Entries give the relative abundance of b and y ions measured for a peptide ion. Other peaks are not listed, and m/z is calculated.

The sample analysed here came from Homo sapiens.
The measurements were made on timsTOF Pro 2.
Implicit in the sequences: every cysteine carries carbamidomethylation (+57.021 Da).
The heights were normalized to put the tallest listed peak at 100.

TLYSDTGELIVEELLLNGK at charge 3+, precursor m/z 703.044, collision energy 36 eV
[204.134]=72 y2
[318.177]=43 y3
[431.261]=82 y4
[544.345]=78 y5
[657.429]=36 y6
[738.330]=100 b7
[786.472]=75 y7
[867.373]=93 b8
[915.515]=87 y8
[980.457]=96 b9
[1014.583]=76 y9

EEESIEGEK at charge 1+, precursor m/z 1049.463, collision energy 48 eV
[462.219]=91 y4
[588.251]=54 b5
[662.336]=100 y6
[774.315]=93 b7
[791.378]=16 y7
[920.421]=39 y8

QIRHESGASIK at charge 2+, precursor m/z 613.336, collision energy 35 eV
[260.197]=42 y2
[347.229]=100 y3
[418.266]=61 y4
[475.287]=49 y5
[562.320]=43 y6
[664.353]=39 b5
[751.385]=60 b6
[808.406]=20 b7
[828.421]=29 y8
[879.443]=36 b8
[966.475]=8 b9
[984.522]=11 y9
[1079.559]=45 b10

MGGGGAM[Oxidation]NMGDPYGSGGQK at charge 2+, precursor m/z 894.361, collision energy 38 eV
[389.214]=31 y4
[431.171]=68 b6
[533.268]=49 y6
[578.206]=57 b7
[692.249]=26 b8
[696.331]=18 y7
[793.384]=100 y8
[823.290]=15 b9
[880.311]=54 b10
[965.432]=64 y10
[995.338]=52 b11
[1096.473]=49 y11
[1210.516]=30 y12
[1357.551]=30 y13
[1399.508]=8 b15

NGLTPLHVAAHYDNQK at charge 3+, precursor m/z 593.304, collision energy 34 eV
[285.156]=100 b3
[504.241]=84 y4
[591.786]=84 y10(2+)
[667.305]=66 y5
[696.855]=72 y12(2+)
[733.399]=81 b7
[747.378]=91 y13(2+)
[804.363]=56 y6
[946.438]=36 y8
[1045.506]=44 y9

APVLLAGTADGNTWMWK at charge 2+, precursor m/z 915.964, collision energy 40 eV
[268.166]=41 b3
[333.192]=38 y2
[381.250]=60 b4
[464.233]=38 y3
[494.334]=45 b5
[565.371]=100 b6
[622.392]=20 b7
[650.312]=36 y4
[723.440]=27 b8
[751.360]=25 y5
[794.477]=23 b9
[865.403]=20 y6
[909.504]=68 b10
[922.424]=44 y7
[1037.451]=28 y8
[1080.568]=23 b12
[1108.488]=19 y9
[1181.616]=23 b13
[1209.536]=10 y10
[1266.557]=57 y11
[1337.594]=28 y12
[1450.678]=24 y13
[1498.736]=24 b15
[1563.762]=15 y14

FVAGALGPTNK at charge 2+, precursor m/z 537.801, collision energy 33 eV
[261.156]=38 y2
[362.203]=15 y3
[459.256]=37 y4
[516.278]=77 y5
[629.362]=37 y6
[700.399]=28 y7
[757.420]=43 y8
[828.457]=100 y9
[927.526]=47 y10